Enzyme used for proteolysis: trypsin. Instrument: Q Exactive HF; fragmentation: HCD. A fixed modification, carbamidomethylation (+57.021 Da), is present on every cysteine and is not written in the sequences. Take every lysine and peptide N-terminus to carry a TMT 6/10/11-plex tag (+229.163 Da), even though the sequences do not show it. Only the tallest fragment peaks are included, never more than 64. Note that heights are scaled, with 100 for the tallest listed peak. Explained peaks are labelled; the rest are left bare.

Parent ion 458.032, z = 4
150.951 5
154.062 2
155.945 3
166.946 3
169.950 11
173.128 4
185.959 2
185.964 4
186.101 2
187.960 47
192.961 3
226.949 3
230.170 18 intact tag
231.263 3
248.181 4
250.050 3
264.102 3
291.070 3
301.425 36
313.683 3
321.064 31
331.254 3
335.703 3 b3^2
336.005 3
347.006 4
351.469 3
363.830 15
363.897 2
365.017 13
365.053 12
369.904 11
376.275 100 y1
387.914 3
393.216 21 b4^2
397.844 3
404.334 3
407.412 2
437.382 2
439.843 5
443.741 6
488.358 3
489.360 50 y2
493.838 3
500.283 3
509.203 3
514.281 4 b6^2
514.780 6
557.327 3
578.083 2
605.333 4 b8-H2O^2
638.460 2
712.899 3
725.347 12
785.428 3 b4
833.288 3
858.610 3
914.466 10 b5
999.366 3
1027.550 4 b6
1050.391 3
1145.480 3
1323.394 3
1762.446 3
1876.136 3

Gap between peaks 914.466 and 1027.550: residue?
Gap: 113.084 | Match: leucine or isoleucine (L/I) | Residue mass: 113.084

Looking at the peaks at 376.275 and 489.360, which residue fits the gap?
Gap: 113.085 | Match: leucine or isoleucine (L/I) | Residue mass: 113.084

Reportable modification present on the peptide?
Nope.

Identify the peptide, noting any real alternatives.
1. FRHDEIISLLK, probability 99%

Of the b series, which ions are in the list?
b3, b4, b5 and b6.

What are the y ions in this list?
y1 and y2.